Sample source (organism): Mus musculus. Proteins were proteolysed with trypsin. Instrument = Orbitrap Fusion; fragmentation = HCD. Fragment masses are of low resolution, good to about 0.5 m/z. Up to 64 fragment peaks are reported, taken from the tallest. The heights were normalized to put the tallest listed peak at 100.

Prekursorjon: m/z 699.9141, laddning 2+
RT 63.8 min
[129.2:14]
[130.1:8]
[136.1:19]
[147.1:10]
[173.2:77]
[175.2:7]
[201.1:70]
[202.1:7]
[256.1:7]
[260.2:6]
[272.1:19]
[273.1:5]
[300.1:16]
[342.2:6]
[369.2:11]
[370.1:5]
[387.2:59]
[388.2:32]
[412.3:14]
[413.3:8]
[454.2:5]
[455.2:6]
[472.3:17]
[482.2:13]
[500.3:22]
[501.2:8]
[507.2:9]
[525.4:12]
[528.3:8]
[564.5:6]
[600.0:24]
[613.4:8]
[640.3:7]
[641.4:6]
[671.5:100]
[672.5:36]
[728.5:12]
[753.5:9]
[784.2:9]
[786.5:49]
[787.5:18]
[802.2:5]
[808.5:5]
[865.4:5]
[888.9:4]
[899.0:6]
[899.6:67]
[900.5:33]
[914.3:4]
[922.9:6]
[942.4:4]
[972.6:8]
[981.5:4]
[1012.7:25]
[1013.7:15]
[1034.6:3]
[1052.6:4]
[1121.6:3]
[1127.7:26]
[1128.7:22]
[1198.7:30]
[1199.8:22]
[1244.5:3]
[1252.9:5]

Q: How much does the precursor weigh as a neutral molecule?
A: Neutral mass: 1397.814 Da; formula: (m/z − 1.00728) × 2.

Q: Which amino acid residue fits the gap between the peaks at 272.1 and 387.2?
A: The spacing of 115.1 matches aspartate (D), whose residue mass is 115.0.

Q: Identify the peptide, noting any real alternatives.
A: SLADILDPSVKIK
Confidence in the match: very high

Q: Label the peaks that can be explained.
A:
m/z 671.5: y6+
m/z 173.2: a2+
m/z 201.1: b2+
m/z 899.6: y8+
m/z 387.2: b4+
m/z 786.5: y7+
m/z 672.5: y6+ isotope
m/z 900.5: y8+ isotope
m/z 1198.7: y11+
m/z 1127.7: y10+
m/z 1012.7: y9+
m/z 600.0: y11++
m/z 500.3: b5+
m/z 1199.8: y11+ isotope
m/z 1128.7: y10+ isotope
m/z 272.1: b3+
m/z 787.5: y7+ isotope
m/z 472.3: a5+
m/z 1013.7: y9+ isotope
m/z 129.2: y1-H2O+
m/z 482.2: b5-H2O+
m/z 728.5: b7+
m/z 369.2: b4-H2O+
m/z 147.1: y1+
m/z 507.2: y9++
m/z 613.4: b6+
m/z 501.2: b5+ isotope
m/z 260.2: y2+
m/z 564.5: y10++
m/z 1252.9: b12+
m/z 1121.6: b11-H2O+

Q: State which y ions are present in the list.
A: y1, y2, y6, y7, y8, y9, y10 and y11.